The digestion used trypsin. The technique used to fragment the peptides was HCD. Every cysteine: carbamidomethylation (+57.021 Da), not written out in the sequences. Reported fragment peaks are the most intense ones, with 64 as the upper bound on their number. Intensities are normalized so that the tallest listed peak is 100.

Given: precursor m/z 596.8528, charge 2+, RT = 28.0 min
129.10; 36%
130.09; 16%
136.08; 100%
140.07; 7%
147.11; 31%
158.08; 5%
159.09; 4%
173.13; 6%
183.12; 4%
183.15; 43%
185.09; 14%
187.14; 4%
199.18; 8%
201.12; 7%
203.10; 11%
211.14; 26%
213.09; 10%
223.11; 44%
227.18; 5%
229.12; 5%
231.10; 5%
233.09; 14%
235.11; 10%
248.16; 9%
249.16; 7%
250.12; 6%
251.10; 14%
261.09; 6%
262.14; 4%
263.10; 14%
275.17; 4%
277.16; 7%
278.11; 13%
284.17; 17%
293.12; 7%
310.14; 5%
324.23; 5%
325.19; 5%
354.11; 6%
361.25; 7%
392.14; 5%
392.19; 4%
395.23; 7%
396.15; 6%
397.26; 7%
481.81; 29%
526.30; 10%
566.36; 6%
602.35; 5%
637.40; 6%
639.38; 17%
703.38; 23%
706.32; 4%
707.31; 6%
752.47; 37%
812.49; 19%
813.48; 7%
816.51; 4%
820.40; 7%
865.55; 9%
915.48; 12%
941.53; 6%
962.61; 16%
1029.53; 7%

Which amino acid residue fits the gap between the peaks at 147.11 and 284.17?
The observed gap, 137.06, agrees with the residue mass of histidine (H), 137.06.

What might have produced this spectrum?
ETPIIIEIHK
Certainty: very strong, 99%

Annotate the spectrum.
147.11: y1
284.17: y2
397.26: y3
526.30: y4
639.38: y5
752.47: y6
865.55: y7
962.61: y8
481.81: y8 2+
231.10: b2
129.10: y1-H2O
130.09: y1-NH3
213.09: b2-H2O
310.14: b3-H2O
203.10: a2
324.23: int PII
566.36: int PIIIE

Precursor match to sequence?
The error is +4.0 ppm relative to the theoretical m/z of 596.8504.

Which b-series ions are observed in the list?
b2.

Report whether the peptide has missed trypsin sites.
No, none.